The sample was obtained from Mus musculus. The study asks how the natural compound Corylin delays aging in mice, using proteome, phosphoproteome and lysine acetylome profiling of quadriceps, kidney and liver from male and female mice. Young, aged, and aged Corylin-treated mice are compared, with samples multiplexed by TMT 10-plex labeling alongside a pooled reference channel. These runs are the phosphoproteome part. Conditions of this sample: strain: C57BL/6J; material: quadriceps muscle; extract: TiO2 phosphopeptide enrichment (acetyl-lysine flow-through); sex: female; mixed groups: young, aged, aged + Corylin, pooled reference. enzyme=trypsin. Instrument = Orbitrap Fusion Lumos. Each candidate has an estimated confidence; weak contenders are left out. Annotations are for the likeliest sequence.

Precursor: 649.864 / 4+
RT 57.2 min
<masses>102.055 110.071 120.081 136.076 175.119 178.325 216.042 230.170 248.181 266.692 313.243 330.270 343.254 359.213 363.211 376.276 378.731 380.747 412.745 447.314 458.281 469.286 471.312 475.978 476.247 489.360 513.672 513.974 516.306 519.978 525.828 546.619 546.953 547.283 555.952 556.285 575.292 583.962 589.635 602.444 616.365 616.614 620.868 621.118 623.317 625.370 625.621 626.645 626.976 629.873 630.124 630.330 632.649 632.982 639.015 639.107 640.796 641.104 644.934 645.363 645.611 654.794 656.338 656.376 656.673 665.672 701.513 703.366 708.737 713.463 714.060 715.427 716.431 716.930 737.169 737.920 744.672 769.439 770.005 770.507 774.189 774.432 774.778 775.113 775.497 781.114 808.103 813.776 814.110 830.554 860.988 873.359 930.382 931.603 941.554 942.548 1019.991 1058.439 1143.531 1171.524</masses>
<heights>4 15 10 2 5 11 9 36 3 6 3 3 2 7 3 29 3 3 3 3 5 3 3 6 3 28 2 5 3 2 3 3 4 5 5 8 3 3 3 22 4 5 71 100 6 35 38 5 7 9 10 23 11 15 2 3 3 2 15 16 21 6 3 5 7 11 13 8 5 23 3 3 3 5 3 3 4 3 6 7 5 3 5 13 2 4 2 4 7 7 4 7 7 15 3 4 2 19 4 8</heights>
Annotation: 102.055 (immonium E); 110.071 (immonium H); 136.076 (immonium Y); 216.042 (immonium Y(ph)); 230.170 (cleaved tag); 359.213 (b1); 376.276 (y1); 458.281 (b2); 475.978 (y8^3+); 489.360 (y2); 513.672 (y9^3+); 555.952 (b10^3+); 556.285 (b10^3+ iso1); 589.635 (b11^3+); 602.444 (y3); 625.370 (precursor-98^4+); 625.621 (precursor-98^4+ iso1); 630.330 (b4); 632.649 (b12^3+); 632.982 (b12^3+ iso1); 644.934 (y7^2+); 645.363 (precursor-18^4+); 645.611 (precursor-17^4+); 654.794 (b9^2+); 656.376 (y12^3+); 665.672 (b13^3+); 701.513 (y4); 703.366 (b14^3+); 713.463 (y8^2+); 770.005 (y9^2+); 770.507 (y9^2+ iso1); 830.554 (y5); 873.359 (b5); 930.382 (b6); 931.603 (y6); 1058.439 (b7); 1143.531 (a8); 1171.524 (b8)
Best candidate: (tmt)-EVGDY(ph)GQLHK(tmt)TEVLLK(tmt) (0.99)
PTMs: a TMT 6/10/11-plex tag on the N-terminus, phosphorylation on Y5, a TMT 6/10/11-plex tag on K10 and a TMT 6/10/11-plex tag on K16; Elemental formula: C106[13C]12H194N24[15N]3O35P; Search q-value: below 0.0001; Protein: Tyrosine-protein kinase JAK2 (Jak2, Q62120); Location: 566-581; Taxon: Mus musculus; Observed mass: 2595.427 Da; Stretches of unproven order: G3-D4